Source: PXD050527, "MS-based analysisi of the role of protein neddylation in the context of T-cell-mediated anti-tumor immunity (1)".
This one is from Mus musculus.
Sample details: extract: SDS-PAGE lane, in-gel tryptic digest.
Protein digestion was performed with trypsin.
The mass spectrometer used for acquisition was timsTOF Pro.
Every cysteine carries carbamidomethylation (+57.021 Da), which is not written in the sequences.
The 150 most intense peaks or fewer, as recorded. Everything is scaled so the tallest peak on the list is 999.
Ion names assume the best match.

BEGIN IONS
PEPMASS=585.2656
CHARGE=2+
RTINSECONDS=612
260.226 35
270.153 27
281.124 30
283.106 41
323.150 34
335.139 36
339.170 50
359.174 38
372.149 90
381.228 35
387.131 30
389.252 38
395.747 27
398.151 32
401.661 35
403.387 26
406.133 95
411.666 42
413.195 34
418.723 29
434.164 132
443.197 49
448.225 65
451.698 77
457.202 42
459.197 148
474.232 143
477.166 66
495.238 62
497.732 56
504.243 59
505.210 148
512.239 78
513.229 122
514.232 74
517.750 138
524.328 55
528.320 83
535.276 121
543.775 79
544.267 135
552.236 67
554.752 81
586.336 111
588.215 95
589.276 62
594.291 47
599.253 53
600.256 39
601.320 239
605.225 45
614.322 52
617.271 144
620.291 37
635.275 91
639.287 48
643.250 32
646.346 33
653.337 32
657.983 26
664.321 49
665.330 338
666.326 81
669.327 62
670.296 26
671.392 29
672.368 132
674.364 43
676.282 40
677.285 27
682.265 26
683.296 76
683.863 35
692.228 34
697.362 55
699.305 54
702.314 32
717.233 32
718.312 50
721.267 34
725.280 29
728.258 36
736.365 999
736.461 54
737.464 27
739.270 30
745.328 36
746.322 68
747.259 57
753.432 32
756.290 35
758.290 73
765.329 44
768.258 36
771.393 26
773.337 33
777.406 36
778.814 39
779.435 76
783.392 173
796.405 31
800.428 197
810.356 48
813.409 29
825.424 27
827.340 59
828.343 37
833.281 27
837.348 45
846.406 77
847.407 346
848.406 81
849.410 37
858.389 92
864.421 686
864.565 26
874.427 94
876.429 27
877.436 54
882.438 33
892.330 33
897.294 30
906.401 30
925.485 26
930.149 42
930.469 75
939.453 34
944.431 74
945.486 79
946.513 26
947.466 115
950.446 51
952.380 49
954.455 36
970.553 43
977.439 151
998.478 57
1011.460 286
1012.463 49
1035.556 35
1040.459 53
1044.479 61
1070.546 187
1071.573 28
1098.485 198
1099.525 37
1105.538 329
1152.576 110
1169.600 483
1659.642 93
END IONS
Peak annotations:
- 665.330: y5+
- 736.365: y6+ +A
- 864.421: y7+ +Q
- 1011.460: y8+ +M[Oxidation]
- 1098.485: y9+ +S
- 434.164: b4+
- 505.210: b5+ +A
- 846.406: y7-H2O+
- 847.407: y7-NH3+
- 892.330: b8-H2O+
- 406.133: internal-EM[Oxidation]E
- 477.166: internal-AEM[Oxidation]E
- 848.406: y7-NH3+ M+1
- 849.410: y7-NH3+ M+2
- 1012.463: y8+ M+1
Sequences that fit: {"ASM[Oxidation]QAEM[Oxidation]ELK": "98%"}
Modifications: oxidation on M3 and oxidation on M7 | Elemental formula: C46H80N12O19S2 | Monoisotopic mass: 1168.5104 Da | Mass error: +5.3 ppm | Intensity explained: 29% | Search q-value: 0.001 | Measured neutral mass: 1168.517 Da | Order not shown by the fragments: E6-K10